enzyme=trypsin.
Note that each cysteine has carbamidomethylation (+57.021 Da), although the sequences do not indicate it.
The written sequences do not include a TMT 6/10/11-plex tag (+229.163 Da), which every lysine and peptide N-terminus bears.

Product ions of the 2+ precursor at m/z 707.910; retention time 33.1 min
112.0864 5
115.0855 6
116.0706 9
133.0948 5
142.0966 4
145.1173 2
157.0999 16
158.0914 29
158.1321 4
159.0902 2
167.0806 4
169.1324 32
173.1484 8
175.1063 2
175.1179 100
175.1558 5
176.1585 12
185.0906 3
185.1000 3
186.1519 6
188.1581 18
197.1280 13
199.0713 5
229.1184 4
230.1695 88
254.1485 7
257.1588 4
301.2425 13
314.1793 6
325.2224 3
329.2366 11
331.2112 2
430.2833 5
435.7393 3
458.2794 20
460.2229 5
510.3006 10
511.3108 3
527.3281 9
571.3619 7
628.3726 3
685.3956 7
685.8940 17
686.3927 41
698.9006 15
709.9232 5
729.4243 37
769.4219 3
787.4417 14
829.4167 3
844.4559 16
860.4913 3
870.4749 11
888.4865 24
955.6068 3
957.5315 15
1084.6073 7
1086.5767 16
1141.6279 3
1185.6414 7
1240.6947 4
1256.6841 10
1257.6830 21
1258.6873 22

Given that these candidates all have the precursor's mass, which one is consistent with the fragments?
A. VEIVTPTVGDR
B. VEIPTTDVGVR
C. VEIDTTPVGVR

Answer: C

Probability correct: 99%
Fragment ions:
112.0864 → Imm-R-NH3
158.0914 → y1-NH3
169.1324 → int PV-CO
175.1179 → y1
197.1280 → int PV
229.1184 → int ID
230.1695 → cleaved tag
254.1485 → int PVG
257.1588 → y2-NH3
301.2425 → a1
314.1793 → y3-NH3
329.2366 → b1
331.2112 → y3
430.2833 → y4
458.2794 → b2
510.3006 → y5-NH3
527.3281 → y5
571.3619 → b3
628.3726 → y6
686.3927 → b4
698.9006 → p-H2O(2+)
729.4243 → y7
769.4219 → b5-H2O
787.4417 → b5
844.4559 → y8
860.4913 → a6
870.4749 → b6-H2O
888.4865 → b6
957.5315 → y9
1084.6073 → b8
1086.5767 → y10
1141.6279 → b9
1240.6947 → b10